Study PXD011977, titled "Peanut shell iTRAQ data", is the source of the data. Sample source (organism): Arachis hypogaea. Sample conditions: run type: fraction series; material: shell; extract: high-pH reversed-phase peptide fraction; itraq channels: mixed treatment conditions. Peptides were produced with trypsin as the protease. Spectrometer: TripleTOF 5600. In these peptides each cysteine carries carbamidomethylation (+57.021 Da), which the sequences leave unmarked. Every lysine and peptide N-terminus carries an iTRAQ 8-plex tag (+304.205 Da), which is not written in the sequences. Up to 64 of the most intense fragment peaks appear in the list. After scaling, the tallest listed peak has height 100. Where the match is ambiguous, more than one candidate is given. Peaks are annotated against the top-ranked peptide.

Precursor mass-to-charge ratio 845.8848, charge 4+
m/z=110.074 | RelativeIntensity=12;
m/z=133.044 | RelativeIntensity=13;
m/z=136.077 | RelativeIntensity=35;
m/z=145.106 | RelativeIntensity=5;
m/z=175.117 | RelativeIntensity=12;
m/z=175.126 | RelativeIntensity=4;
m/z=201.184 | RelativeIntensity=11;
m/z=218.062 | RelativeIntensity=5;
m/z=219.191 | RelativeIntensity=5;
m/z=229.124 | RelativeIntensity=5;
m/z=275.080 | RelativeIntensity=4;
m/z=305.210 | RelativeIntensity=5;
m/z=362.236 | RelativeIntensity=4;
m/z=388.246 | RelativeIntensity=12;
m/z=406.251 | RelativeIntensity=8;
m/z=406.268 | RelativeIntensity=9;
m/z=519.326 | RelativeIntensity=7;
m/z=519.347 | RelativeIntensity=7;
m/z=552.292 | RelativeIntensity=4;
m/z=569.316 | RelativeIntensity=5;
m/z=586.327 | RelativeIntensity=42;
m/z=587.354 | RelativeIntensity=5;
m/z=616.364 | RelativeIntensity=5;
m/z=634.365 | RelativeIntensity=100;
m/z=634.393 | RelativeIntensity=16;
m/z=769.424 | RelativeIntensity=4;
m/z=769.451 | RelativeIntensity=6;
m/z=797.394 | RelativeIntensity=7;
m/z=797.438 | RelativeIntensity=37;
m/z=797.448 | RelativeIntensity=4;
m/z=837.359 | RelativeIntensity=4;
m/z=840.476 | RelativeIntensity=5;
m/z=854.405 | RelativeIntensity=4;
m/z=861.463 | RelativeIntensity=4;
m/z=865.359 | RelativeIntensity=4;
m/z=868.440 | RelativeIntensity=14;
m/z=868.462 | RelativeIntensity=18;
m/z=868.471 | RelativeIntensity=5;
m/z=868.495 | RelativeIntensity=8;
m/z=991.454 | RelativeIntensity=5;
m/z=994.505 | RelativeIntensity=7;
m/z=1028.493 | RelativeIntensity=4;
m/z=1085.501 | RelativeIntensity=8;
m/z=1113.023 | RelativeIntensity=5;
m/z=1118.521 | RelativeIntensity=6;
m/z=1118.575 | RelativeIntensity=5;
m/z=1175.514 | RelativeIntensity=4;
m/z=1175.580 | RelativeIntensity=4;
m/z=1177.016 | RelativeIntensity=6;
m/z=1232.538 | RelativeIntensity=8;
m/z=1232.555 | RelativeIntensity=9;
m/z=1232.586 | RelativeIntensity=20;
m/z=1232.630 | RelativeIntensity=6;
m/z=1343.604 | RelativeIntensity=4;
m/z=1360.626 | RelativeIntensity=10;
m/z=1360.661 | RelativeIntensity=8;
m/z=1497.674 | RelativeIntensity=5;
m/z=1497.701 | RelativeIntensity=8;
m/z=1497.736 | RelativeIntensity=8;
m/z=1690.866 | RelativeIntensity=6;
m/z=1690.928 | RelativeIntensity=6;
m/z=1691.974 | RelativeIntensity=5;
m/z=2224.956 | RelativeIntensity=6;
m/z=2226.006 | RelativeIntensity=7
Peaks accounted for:
b3: 634.37
y5: 586.33
b4: 797.44
Imm-Y: 136.08
y11: 1232.59
y1: 175.12
Imm-H: 110.07
y12: 1360.63
y13: 1497.70
b1: 406.25
b7: 1085.50
b2: 519.35
y14-NH3++: 797.39
y9: 1118.52
y22++: 1177.02
y20: 2224.96
a5: 840.48
y17++: 991.45
y20++: 1113.02
b3-H2O: 616.36
b5: 868.47
whole tag: 305.21
y10: 1175.58
y15++: 854.41
b6: 1028.49
y12-NH3: 1343.60
internal CN: 275.08
y7: 861.46
Peptide call: TLDYACGAGADCNPLHQGGPCFQPNTVR [0.99]
PTMs: only the fixed ones
Monoisotopic mass: 3379.5439 Da
Intensity explained: 60%
Neutral mass: 3379.510 Da
Stretches of unproven order: G9-D11, C12-N13, P14-L15, P20-C21, F22-Q23, P24-V27